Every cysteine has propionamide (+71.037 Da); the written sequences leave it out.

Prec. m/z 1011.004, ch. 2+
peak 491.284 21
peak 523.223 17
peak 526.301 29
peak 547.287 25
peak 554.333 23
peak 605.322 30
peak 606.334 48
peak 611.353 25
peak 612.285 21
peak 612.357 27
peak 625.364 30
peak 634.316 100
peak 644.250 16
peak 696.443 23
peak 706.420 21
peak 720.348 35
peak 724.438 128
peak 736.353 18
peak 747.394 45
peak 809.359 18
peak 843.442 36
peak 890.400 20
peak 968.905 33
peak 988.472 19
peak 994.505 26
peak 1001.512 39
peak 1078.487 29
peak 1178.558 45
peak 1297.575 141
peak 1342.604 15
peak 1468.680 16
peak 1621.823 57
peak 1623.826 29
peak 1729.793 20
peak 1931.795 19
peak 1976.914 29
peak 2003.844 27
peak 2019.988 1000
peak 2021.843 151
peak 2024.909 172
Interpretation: VVAQGVGIPEDSIFTM(ox)ADR
Reliability: 0.60
Could also be: none close
Observed mass: 2019.993 Da
Assigned peaks:
554.333,b6
611.353,b7
696.443,a8
706.420,b8-H2O
724.438,b8
1297.575,y11

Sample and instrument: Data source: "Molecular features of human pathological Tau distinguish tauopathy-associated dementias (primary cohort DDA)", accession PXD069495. Species: Homo sapiens. Enzyme: trypsin. Measured on timsTOF Pro.